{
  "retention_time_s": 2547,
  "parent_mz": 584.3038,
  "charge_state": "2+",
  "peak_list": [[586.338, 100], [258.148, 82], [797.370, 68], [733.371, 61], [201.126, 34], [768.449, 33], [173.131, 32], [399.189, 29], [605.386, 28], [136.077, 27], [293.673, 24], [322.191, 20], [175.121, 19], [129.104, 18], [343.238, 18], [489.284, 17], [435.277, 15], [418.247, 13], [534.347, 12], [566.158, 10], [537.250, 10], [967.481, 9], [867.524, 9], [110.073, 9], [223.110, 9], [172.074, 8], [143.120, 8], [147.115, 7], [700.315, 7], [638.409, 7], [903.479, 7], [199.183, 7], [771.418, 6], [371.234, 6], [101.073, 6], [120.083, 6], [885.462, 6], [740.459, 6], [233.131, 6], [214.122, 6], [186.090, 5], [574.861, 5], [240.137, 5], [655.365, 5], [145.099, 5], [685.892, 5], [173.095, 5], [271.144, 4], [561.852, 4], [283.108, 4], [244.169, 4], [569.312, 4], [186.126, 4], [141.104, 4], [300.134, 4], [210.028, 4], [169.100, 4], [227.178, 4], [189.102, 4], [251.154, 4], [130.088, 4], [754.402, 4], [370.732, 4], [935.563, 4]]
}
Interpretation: SLGLPYGSAM[Oxidation]R
Confidence: 0.99
Elemental formula: C50H82N14O16S
Precursor mass error: +15.1 ppm
Matched intensity: 46%
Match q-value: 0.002
Residues whose order the peaks leave open: S1-L2, G7-M10
Assignments: 175.121 = y1 +R, 537.250 = y5, 700.315 = y6 +Y, 797.370 = y7 +P, 399.189 = y7++, 967.481 = y9 +GL, 201.126 = b2 +SL, 258.148 = b3 +G, 371.234 = b4 +L, 733.371 = y7-CH4SO, 903.479 = y9-CH4SO, 240.137 = b3-H2O, 173.131 = a2, 343.238 = a4, 136.077 = imm(Y)
Probably mixed in: ALHIVAYVNGQPAATAR (3+), giving 322.191 = b3, 418.247 = y4, 435.277 = b4, 489.284 = y5, 534.347 = b5, 586.338 = y6, 605.386 = b6, 768.449 = b7, 771.418 = y8, 867.524 = b8, 885.462 = y9

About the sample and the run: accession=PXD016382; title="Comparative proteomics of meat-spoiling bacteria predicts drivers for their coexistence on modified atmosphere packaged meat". Conditions of this sample: material: bacterial cells; medium: meat simulation medium; time: exponential growth phase. Protease for the digest: trypsin. Recorded with HCD fragmentation (instrument: Q Exactive HF-X).